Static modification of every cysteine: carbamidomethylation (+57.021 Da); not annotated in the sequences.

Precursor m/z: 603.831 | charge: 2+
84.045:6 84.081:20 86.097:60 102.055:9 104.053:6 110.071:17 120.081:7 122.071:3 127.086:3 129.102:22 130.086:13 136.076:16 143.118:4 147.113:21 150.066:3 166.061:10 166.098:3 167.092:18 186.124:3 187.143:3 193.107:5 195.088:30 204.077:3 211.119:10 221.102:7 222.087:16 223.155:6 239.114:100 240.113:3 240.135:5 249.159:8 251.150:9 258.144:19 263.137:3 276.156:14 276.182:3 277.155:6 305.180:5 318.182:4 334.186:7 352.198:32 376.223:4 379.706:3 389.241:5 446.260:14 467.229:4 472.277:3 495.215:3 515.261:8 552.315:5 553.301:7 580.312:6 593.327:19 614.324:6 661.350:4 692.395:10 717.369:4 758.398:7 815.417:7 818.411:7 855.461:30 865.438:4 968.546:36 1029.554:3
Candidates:
  THLYVFGIEK (almost certain, 99%)
Mods: none | Elemental formula: C58H87N13O15 | Calculated monoisotopic mass: 1205.6445 Da | Intensity explained: 77% | Bonds covered: 9 of 9 | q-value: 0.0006 | Protein match: Putative iron-sulfur cluster-binding protein (HMP0721_2473, E6MKD7) | Location: 235-244 | Protein's organism: Pseudoramibacter alactolyticus
Peaks accounted for: 84.045 (immonium E-H2O), 84.081 (immonium K-NH3), 86.097 (immonium L/I), 102.055 (immonium E), 110.071 (immonium H), 120.081 (immonium F), 129.102 (y1-H2O), 130.086 (y1-NH3), 136.076 (immonium Y), 147.113 (y1), 211.119 (a2), 221.102 (b2-H2O), 223.155 (HL-CO internal), 239.114 (b2), 249.159 (LY-CO internal), 251.150 (HL internal), 258.144 (y2-H2O), 263.137 (YV internal), 276.156 (y2), 277.155 (LY internal), 318.182 (FGI internal), 334.186 (b3-H2O), 352.198 (b3), 376.223 (LYV internal), 389.241 (y3), 446.260 (y4), 467.229 (YVFG internal), 515.261 (b4), 553.301 (y9 2+), 593.327 (y5), 614.324 (b5), 692.395 (y6), 818.411 (b7), 855.461 (y7), 968.546 (y8)

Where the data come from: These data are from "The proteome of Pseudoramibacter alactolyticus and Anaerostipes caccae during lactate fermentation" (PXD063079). Organisms in this study: Anaerostipes caccae and Pseudoramibacter alactolyticus. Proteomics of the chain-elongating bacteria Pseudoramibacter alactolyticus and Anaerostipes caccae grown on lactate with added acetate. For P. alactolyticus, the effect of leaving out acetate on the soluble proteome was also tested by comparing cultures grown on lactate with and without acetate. Conditions of this sample: material: cells; time: mid-exponential phase. Cleaved with trypsin. Acquisition: HCD on Q Exactive.